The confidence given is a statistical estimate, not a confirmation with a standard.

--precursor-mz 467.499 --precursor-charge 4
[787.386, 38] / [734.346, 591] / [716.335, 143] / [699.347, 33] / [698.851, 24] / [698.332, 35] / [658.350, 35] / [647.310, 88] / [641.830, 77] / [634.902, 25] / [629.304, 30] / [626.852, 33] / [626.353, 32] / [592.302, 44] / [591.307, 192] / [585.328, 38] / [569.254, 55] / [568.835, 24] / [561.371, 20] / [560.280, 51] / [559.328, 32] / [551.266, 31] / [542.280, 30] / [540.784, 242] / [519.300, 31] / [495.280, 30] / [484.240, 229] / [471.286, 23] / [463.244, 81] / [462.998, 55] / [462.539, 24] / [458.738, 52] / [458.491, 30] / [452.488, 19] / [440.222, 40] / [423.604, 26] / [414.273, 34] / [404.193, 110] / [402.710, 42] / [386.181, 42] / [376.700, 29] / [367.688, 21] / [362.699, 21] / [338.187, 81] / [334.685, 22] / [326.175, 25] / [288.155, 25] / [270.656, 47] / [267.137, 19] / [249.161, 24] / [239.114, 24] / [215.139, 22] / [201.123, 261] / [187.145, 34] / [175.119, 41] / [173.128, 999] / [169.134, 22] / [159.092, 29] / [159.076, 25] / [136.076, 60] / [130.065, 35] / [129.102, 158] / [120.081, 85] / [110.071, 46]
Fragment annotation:
- 175.119: y1
- 338.187: y5 2+
- 402.710: y6 2+
- 484.240: y7 2+
- 540.784: y8 2+
- 591.307: y9 2+
- 641.830: y10 2+
- 698.851: y11 2+
- 471.286: b3
- 585.328: b4
- 658.350: y5-NH3
- 787.386: y6-NH3
- 334.685: b5-H2O 2+
- 462.998: p-H2O 4+
- 463.244: p-NH3 4+
- 136.076: immonium Y
- 159.092: immonium W
- 699.347: y11 2+ M+1
Proposed sequence: RKWNTTLYEGTWRR
Confidence in the match: firm, 99%
Monoisotopic mass: 1865.9649 Da
Intensity explained: 27%
Bonds covered: 8 of 13
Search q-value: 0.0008
Species: Homo sapiens
Order not shown by the fragments: R1-W3, G10-R13

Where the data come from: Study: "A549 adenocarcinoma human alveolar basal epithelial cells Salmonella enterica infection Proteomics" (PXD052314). Species in the dataset: Escherichia coli and Homo sapiens. The sample: strain: A549; material: cells. Peptides analyzed as is, no protease digest. Note that the data were acquired on Orbitrap Exploris 480 with HCD fragmentation.